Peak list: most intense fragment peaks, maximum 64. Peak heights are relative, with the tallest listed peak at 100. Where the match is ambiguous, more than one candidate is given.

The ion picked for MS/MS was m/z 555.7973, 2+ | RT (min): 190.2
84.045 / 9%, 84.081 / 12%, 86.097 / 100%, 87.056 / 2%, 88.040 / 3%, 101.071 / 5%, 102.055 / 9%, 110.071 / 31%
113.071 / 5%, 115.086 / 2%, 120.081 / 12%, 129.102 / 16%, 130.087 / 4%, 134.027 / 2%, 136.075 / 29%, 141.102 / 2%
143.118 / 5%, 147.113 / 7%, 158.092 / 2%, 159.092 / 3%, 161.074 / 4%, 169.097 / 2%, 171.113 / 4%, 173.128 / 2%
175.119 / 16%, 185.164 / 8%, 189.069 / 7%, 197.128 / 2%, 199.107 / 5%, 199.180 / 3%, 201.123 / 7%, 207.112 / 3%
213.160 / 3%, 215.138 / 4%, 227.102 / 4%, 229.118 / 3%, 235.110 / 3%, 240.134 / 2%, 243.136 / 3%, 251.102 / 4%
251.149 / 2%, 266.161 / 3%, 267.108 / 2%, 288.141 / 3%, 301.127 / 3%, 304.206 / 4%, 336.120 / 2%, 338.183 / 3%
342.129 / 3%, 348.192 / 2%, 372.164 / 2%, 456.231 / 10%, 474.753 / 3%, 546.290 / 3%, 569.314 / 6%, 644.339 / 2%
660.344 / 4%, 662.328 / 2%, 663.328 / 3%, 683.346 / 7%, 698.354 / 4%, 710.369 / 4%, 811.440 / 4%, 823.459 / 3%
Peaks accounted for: [(84.045, "imm(E-H2O)"), (84.081, "imm(K-NH3)"), (86.097, "imm(L/I)"), (102.055, "imm(E)"), (129.102, "y1-H2O"), (130.087, "y1-NH3"), (136.075, "imm(Y)"), (147.113, "y1"), (161.074, "a2"), (189.069, "b2"), (288.141, "b3"), (710.369, "y6"), (823.459, "y7")]
Call: GMVLSAEYIK, 0.90
Mods: none | Elemental formula: C50H83N11O15S | Calculated monoisotopic mass: 1109.5791 Da | Error: +0.9 ppm | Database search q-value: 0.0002 | Neutral mass: 1109.580 Da | Order not shown by the fragments: G1-M2, S5-I9
Probably mixed in: VAYHPYPEDYGDIEIGSHR/4 at m/z 555.26, with b2 171.113, y1 175.119, y4 456.231, y5 569.314, y6 698.354, y7 811.440

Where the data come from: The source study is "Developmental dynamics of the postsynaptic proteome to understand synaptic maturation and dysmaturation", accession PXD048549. Organisms in this study: Callithrix jacchus and Mus musculus. Recorded for this sample: health: normal; time: adult; extract: postsynaptic density fraction. Digested with trypsin. Spectra from Q Exactive HF-X, fragmentation method HCD.